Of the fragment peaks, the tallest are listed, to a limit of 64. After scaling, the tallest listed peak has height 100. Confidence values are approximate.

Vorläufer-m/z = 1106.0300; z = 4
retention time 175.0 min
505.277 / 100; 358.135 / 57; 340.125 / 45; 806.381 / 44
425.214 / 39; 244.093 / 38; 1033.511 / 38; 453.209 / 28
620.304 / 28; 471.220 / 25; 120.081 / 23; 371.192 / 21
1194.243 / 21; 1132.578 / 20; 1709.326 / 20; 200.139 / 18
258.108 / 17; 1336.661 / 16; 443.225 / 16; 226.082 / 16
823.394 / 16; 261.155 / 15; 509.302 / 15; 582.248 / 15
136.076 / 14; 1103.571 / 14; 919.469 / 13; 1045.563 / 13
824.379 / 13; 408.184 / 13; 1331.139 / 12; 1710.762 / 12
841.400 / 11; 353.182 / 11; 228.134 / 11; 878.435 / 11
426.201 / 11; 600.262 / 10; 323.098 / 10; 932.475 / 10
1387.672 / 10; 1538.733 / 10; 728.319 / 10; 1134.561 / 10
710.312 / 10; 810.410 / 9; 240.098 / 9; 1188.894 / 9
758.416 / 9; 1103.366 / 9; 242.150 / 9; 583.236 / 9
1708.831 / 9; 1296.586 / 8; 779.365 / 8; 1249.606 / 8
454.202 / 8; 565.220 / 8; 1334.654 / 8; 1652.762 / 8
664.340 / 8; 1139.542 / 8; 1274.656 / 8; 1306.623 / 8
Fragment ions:
261.155 → y2 +NK
505.277 → y4 +PF
620.304 → y5 +D
806.381 → y6 +W
919.469 → y7 +I
1033.511 → y8 +N
1132.578 → y9 +V
1336.661 → y11 +GF
1538.733 → y13 +SD
1652.762 → y15 +GG
1708.831 → y31^2
1139.542 → y31^3
244.093 → b2 +EN
358.135 → b3 +N
471.220 → b4 +I
600.262 → b5 +E
728.319 → b6 +Q
841.400 → b7 +I
226.082 → b2-H2O
340.125 → b3-H2O
453.209 → b4-H2O
582.248 → b5-H2O
583.236 → b5-NH3
710.312 → b6-H2O
823.394 → b7-H2O
824.379 → b7-NH3
443.225 → a4
200.139 → NI-CO internal
228.134 → NI internal
240.098 → EQ-H2O internal
242.150 → QI internal
258.108 → EQ internal
353.182 → IEQ-H2O internal
371.192 → IEQ internal
120.081 → imm F
136.076 → imm Y
1709.326 → y31^2 iso1
Sequence: ENNIEQIYPVNAISFHNIHNTFATGGSDGFVNIWDPFNK isolated at M+1
Assignment confidence: 30%
Also possible: ENNIEQIYPVN[Deamidated]AISFHNIHNTFATGGSDGFVNIWDPFNK 20%; ENNIEQIYPVNAISFHNIHN[Deamidated]TFATGGSDGFVNIWDPFNK 20%; ENNIEQIYPVNAISFHN[Deamidated]IHNTFATGGSDGFVNIWDPFNK 20%
Source protein: Mitotic checkpoint protein BUB3 (BUB3, O43684); Protein's organism: Homo sapiens; Measured neutral mass: 4420.091 Da (M+1 peak)

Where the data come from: Taxon: Homo sapiens. Sample details: strain: RPE-1; material: cells; time: 2 h chase. Proteins were subjected to digestion with trypsin. The fragments were produced by HCD.